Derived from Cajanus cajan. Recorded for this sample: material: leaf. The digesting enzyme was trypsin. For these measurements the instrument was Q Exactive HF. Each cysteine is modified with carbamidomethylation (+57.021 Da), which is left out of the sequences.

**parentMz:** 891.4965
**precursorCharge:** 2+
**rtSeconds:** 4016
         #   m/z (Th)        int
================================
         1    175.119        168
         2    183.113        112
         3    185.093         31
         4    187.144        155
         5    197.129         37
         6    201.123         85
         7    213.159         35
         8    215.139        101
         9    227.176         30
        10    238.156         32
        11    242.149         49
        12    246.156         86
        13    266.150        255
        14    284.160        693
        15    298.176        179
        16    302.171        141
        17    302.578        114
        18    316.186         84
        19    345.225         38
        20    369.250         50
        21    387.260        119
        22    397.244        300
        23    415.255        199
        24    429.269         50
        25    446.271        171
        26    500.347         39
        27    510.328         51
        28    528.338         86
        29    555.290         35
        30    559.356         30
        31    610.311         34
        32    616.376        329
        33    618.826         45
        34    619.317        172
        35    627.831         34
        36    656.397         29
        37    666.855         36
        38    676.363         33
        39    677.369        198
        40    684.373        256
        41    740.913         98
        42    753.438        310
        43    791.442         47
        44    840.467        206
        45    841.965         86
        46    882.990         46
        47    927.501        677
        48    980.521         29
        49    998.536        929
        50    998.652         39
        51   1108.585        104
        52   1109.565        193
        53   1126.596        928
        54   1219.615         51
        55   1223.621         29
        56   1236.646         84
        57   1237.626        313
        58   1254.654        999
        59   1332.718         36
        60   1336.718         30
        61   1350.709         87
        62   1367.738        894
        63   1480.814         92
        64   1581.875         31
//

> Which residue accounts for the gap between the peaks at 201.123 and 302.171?
Subtraction gives 101.048, which matches the residue mass of threonine (T) (101.048).

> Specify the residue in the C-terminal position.
Arginine (R).

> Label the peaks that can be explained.
y1 = 175.119; y2 = 246.156; y3 = 345.225; y4 = 446.271; y5 = 559.356; y6 = 616.376; y7 = 753.438; y8 = 840.467; y9 = 927.501; y10 = 998.536; y11 = 1126.596; y12 = 1254.654; y12(2+) = 627.831; y13 = 1367.738; y13(2+) = 684.373; y14 = 1480.814; y14(2+) = 740.913; y15 = 1581.875; y15(2+) = 791.442; y16(2+) = 841.965; b2 = 201.123; b3 = 302.171; b4 = 415.255; b5 = 528.338; b6 = 656.397; b13 = 1336.718; y10-18 = 980.521; y11-18 = 1108.585; y11-17 = 1109.565; y11-17(2+) = 555.290; y12-18 = 1236.646; y12-17 = 1237.626; y12-18(2+) = 618.826; y12-17(2+) = 619.317; y13-17 = 1350.709; b2-18 = 183.113; b3-18 = 284.160; b4-18 = 397.244; b5-18 = 510.328; a4 = 387.260; a5 = 500.347; p-17(2+) = 882.990; int(TI-28) = 187.144; int(TI-18) = 197.129; int(TI) = 215.139; int(IL) = 227.176; int(LQ) = 242.149; int(TTI-18) = 298.176; int(TTI) = 316.186; int(TTIL) = 429.269

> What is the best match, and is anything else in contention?
VTTILQQASSHGLTVAR
Match probability: 0.99

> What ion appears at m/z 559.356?
The peak at m/z 559.356 is assigned to y5, which represents the last 5 residues (LTVAR), charge 1+.

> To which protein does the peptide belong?
mannan endo-1,4-beta-mannosidase (KK1_010975, A0A151TXE1), residues 13 to 29.

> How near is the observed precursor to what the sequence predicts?
The m/z calculates to 891.4970, so the error is -0.6 ppm.

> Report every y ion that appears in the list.
y1, y2, y3, y4, y5, y6, y7, y8, y9, y10, y11, y12, y13, y14, y15 and y16.